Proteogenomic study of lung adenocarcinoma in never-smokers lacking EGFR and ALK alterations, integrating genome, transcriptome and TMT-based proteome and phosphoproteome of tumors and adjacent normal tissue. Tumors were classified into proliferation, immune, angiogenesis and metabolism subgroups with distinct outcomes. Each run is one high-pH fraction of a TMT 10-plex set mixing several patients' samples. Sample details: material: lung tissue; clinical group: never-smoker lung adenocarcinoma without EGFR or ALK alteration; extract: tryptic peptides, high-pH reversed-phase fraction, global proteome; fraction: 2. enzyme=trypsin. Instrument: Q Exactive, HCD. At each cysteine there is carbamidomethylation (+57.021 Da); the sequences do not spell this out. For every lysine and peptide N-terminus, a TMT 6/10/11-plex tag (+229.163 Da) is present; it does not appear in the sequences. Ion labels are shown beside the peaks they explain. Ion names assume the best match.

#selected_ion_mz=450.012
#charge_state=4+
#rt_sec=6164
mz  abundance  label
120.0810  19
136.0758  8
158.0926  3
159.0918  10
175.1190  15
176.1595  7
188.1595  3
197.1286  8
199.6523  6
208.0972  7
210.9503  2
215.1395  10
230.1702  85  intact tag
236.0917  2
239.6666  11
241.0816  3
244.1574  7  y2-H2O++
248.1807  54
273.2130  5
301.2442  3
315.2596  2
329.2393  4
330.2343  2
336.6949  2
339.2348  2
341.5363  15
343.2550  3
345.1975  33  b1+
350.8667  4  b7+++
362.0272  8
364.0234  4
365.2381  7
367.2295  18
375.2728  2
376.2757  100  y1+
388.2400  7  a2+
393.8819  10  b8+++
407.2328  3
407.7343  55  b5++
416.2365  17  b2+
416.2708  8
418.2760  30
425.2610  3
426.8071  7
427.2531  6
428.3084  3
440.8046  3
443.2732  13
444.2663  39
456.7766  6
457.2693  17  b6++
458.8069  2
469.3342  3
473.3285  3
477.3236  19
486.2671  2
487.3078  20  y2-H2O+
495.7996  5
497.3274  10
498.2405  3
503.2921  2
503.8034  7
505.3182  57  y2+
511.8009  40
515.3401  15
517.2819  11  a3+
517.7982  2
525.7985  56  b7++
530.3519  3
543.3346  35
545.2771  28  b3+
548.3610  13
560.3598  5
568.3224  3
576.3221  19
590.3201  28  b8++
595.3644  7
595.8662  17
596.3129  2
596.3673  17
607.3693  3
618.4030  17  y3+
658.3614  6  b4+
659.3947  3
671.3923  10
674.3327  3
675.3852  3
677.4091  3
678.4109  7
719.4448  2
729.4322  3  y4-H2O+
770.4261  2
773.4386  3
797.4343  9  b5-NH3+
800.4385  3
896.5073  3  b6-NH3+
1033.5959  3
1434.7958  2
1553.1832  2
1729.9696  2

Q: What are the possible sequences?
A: DAELRVHELEK
P(correct): 99%

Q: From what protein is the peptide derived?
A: CAP-Gly domain-containing linker protein 2 (CLIP2, Q9UDT6), residues 727 to 737.